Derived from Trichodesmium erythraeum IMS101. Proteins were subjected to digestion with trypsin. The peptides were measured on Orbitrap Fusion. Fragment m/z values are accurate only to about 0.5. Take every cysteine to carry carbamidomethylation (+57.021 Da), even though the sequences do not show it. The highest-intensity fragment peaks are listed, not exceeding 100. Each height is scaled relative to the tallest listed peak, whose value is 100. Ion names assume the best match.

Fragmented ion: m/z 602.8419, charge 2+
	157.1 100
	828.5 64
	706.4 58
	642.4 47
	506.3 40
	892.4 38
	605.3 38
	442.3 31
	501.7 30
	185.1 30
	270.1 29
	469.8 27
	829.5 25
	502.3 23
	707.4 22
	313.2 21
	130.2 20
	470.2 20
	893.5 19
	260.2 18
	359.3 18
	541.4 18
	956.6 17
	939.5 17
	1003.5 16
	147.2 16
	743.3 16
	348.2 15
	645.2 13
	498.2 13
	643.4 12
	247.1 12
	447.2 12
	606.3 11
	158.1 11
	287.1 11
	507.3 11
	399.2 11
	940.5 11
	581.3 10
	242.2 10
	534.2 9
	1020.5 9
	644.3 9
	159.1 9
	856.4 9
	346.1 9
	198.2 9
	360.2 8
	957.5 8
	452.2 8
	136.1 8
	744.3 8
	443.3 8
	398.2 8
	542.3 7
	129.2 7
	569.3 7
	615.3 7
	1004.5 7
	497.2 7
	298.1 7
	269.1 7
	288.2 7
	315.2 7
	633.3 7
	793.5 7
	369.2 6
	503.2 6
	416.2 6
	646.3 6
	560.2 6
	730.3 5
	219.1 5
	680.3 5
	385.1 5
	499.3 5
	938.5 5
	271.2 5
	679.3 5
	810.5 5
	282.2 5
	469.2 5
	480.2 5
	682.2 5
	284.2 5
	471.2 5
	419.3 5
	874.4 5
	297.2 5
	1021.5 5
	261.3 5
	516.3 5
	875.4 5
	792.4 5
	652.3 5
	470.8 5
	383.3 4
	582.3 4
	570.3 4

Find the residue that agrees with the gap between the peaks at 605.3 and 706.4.
Gap: 101.1 | Match: threonine (T) | Residue mass: 101.0

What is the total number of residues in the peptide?
The peptide has 10 residues.

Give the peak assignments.
147.2 [y1 +K] | 260.2 [y2 +L] | 359.3 [y3 +V] | 506.3 [y4 +M[Oxidation]] | 605.3 [y5 +V] | 706.4 [y6 +T] | 892.4 [y7 +W] | 1020.5 [y8 +Q] | 185.1 [b2 +AI] | 313.2 [b3 +Q] | 499.3 [b4 +W] | 242.2 [y2-H2O] | 874.4 [y7-H2O] | 1003.5 [y8-NH3] | 501.7 [y8-H2O 2+] | 828.5 [b7-H2O] | 157.1 [a2] | 159.1 [Imm-W] | 507.3 [y4 13C] | 606.3 [y5 13C] | 707.4 [y6 13C] | 829.5 [b7-H2O 13C] | 893.5 [y7 13C] | 1004.5 [y8-NH3 13C] | 1021.5 [y8 13C]

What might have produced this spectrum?
AIQWTVM[Oxidation]VLK
Assignment confidence: 99%

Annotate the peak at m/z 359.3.
The ion observed at m/z 359.3 is y3. It represents the last 3 residues (VLK), charge 1+.